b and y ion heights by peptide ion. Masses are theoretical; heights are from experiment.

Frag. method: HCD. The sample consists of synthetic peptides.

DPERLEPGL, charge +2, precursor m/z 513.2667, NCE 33
132.102 (14.8) = y1, 189.123 (7.8) = y2, 213.087 (4.1) = b2, 249.619 (0.8) = b4++, 286.176 (100.0) = y3
306.161 (0.9) = b5++, 342.130 (1.3) = b3, 370.682 (10.2) = b6++, 415.219 (0.7) = y4, 419.209 (4.1) = b7++
447.719 (3.3) = b8++, 455.753 (4.5) = y8++, 498.231 (5.7) = b4, 611.315 (4.9) = b5, 684.404 (2.0) = y6
740.357 (39.2) = b6, 813.446 (3.5) = y7, 837.410 (0.1) = b7, 894.432 (8.2) = b8, 910.499 (0.4) = y8

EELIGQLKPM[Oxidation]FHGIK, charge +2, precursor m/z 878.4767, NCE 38
147.113 (12.1) = y1, 259.092 (100.0) = b2, 260.197 (4.9) = y2, 317.218 (16.9) = y3, 372.177 (35.4) = b3
454.277 (16.4) = y4, 485.261 (4.9) = b4, 601.346 (7.3) = y5, 636.350 (4.6) = y11++, 670.341 (5.8) = b6
845.434 (22.8) = y7, 973.529 (6.2) = y8, 1086.613 (7.2) = y9, 1271.693 (7.2) = y11

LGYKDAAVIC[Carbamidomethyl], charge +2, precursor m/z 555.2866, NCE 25
179.048 (100.0) = y1, 292.133 (61.9) = y2, 391.201 (2.8) = y3, 409.724 (3.6) = b8++, 648.335 (4.8) = b6
719.372 (13.0) = b7, 818.441 (95.6) = b8, 931.525 (73.1) = b9, 939.460 (1.9) = y8, 996.482 (2.7) = y9

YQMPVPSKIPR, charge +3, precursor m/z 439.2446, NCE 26
175.119 (2.7) = y1, 272.172 (7.4) = y2, 292.129 (41.4) = b2, 349.221 (61.7) = y6++, 385.256 (6.2) = y3
398.756 (6.5) = y7++, 423.170 (5.7) = b3, 447.282 (28.4) = y8++, 512.802 (66.4) = y9++, 520.222 (1.2) = b4
576.832 (6.5) = y10++, 600.383 (12.7) = y5, 619.291 (2.1) = b5, 697.436 (100.0) = y6, 796.504 (8.4) = y7
893.557 (19.3) = y8

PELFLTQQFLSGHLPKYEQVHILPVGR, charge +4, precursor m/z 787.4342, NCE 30
175.119 (7.7) = y1, 227.103 (100.0) = b2, 232.140 (2.3) = y2, 340.187 (57.4) = b3, 396.248 (16.7) = y7++
428.262 (32.3) = y4, 487.255 (26.3) = b4, 541.346 (39.8) = y5, 574.333 (2.5) = y10++, 600.339 (14.4) = b5
615.016 (2.9) = y16+++, 644.027 (6.2) = y17+++, 654.430 (29.0) = y6, 655.864 (6.2) = y11++, 681.721 (2.2) = y18+++
701.387 (8.1) = b6, 730.744 (5.3) = y19+++, 749.888 (10.4) = b13++, 768.438 (65.4) = y13++, 773.430 (12.4) = y20+++
791.489 (28.4) = y7, 806.430 (8.1) = b14++, 816.117 (9.5) = y21+++, 824.980 (14.3) = y14++, 829.445 (7.1) = b7
831.769 (2.7) = b21+++, 849.799 (51.8) = y22+++, 869.464 (6.3) = b22+++, 887.494 (36.8) = y23+++, 890.557 (7.7) = y8
893.510 (7.6) = y15++, 922.021 (19.8) = y16++, 936.517 (34.2) = y24+++, 957.504 (9.0) = b8, 965.536 (30.5) = y17++
974.211 (27.2) = y25+++, 1017.226 (8.2) = y26+++, 1018.616 (2.8) = y9, 1022.079 (25.4) = y18++, 1095.613 (21.2) = y19++
1159.642 (9.8) = y20++, 1274.195 (3.1) = y22++, 1310.722 (6.3) = y11, 1535.869 (8.4) = y13

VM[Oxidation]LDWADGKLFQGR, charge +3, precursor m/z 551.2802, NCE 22
175.119 (1.9) = y1, 232.140 (1.3) = y2, 247.111 (25.4) = b2, 310.679 (1.1) = y5++, 360.195 (8.6) = b3
360.199 (8.6) = y3, 403.238 (20.1) = y7++, 460.751 (2.5) = y8++, 475.222 (3.2) = b4, 496.270 (6.0) = y9++
507.267 (7.2) = y4, 516.745 (1.5) = b9++, 573.287 (2.2) = b10++, 589.309 (10.0) = y10++, 620.352 (8.9) = y5
646.821 (24.7) = b11++, 646.823 (24.7) = y11++, 661.301 (1.6) = b5, 703.365 (100.0) = y12++, 710.850 (16.7) = b12++
732.339 (2.1) = b6, 776.882 (30.7) = y13++, 805.468 (2.2) = y7, 847.365 (4.5) = b7, 920.495 (1.6) = y8

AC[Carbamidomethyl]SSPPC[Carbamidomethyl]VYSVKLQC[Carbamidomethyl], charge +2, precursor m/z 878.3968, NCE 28
179.048 (6.6) = y1, 232.075 (19.4) = b2, 307.107 (5.1) = y2, 319.107 (5.4) = b3, 406.139 (3.6) = b4
420.191 (3.5) = y3, 548.286 (14.8) = y4, 627.305 (5.9) = y10++, 647.354 (4.3) = y5, 675.831 (100.0) = y11++
719.347 (2.0) = y12++, 734.387 (8.3) = y6, 859.344 (4.8) = b8, 897.450 (11.4) = y7, 996.518 (3.1) = y8
1022.407 (2.0) = b9, 1156.549 (2.2) = y9, 1253.602 (16.5) = y10, 1350.654 (26.5) = y11, 1449.687 (2.6) = b13
1524.719 (3.3) = y13

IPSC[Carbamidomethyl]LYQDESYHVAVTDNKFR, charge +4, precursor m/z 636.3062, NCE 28
175.119 (27.4) = y1, 211.144 (33.0) = b2, 282.666 (94.8) = y4++, 298.176 (8.1) = b3, 322.187 (35.3) = y2
396.216 (10.2) = y10+++, 450.570 (12.8) = y11+++, 458.207 (32.3) = b4, 475.756 (14.4) = y8++, 525.291 (14.3) = y9++
564.325 (25.6) = y4, 571.291 (47.5) = b5, 593.820 (40.5) = y10++, 675.352 (22.4) = y11++, 679.352 (20.6) = y5
718.868 (45.6) = y12++, 734.354 (27.1) = b6, 747.322 (10.8) = b12++, 780.400 (31.2) = y6, 783.389 (49.1) = y13++
796.856 (21.1) = b13++, 810.378 (52.9) = y20+++, 832.375 (36.4) = b14++, 840.902 (100.0) = y14++, 862.413 (25.3) = b7
879.468 (21.0) = y7, 881.909 (13.3) = b15++, 904.932 (40.5) = y15++, 950.505 (37.3) = y8, 977.440 (16.5) = b8
986.463 (57.8) = y16++, 989.946 (10.1) = b17++, 1043.005 (26.6) = y17++

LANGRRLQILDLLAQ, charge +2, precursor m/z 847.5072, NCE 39
147.076 (25.3) = y1, 185.128 (8.3) = b2, 218.114 (6.2) = y2, 391.243 (2.3) = b7++, 455.272 (2.8) = b8++
512.294 (2.3) = b5, 568.357 (4.3) = b10++, 625.870 (100.0) = b11++, 682.412 (9.9) = b12++, 738.954 (6.8) = b13++
774.473 (5.3) = b14++, 1250.733 (2.9) = b11

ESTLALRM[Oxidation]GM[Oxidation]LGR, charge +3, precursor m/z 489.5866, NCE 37
175.119 (66.5) = y1, 217.082 (10.8) = b2, 232.140 (12.1) = y2, 318.130 (3.3) = b3, 345.224 (18.1) = y3
426.713 (19.9) = y7++, 483.255 (44.2) = y8++, 488.250 (3.1) = b9++, 492.260 (4.5) = y4, 518.773 (100.0) = y9++
549.281 (13.6) = y5, 575.315 (26.0) = y10++, 625.839 (7.4) = y11++, 669.355 (3.6) = y12++, 696.317 (5.9) = y6

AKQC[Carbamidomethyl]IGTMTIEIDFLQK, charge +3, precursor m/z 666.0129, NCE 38
147.113 (85.3) = y1, 200.139 (26.9) = b2, 268.166 (100.0) = y4++, 275.171 (44.5) = y2, 328.198 (8.3) = b3
380.195 (6.0) = b7++, 388.255 (36.2) = y3, 488.229 (11.6) = b4, 535.324 (55.4) = y4, 601.313 (20.2) = b5
650.351 (57.3) = y5, 658.334 (7.3) = b6, 698.363 (18.4) = y12++, 759.382 (25.6) = b7, 763.435 (52.8) = y6
890.422 (11.0) = b8, 892.477 (71.2) = y7, 991.470 (8.1) = b9, 1005.562 (26.6) = y8, 1106.609 (7.8) = y9